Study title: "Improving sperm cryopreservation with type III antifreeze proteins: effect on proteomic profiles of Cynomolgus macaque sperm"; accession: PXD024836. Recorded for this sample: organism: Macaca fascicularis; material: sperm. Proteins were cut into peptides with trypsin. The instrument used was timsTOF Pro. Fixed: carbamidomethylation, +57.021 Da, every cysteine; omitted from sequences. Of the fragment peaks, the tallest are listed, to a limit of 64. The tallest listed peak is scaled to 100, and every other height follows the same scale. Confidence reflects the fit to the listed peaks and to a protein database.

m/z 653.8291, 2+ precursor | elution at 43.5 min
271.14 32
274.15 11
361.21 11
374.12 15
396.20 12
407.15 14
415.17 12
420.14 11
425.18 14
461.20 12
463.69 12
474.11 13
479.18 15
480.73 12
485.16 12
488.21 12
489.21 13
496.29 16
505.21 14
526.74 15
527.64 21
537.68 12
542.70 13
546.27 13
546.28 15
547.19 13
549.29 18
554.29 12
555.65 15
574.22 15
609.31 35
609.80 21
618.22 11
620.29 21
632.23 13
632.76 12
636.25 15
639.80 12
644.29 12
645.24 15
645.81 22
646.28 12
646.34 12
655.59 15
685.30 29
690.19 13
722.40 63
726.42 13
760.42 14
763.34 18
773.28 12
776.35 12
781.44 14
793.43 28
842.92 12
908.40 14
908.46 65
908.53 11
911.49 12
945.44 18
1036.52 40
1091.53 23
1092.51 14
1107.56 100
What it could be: {"AQAQDALDALYK": "99%"}
Modified residues: none; Chemical formula: C57H91N15O20; Calculated monoisotopic mass: 1305.6565 Da; Precursor error: -9.8 ppm; Backbone bonds with an ion: 6 of 11; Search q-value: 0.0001; Peptide ends: one end was not made by the enzyme; Order not fixed by the main ion series: A1-Q2, D8-K12
Explained peaks: 271.14 (b(3)), 554.29 (y(10)²⁺), 609.31 (y(5)), 609.80 (y(11)-NH3²⁺), 722.40 (y(6)), 793.43 (y(7)), 908.46 (y(8)), 1036.52 (y(9)), 1107.56 (y(10))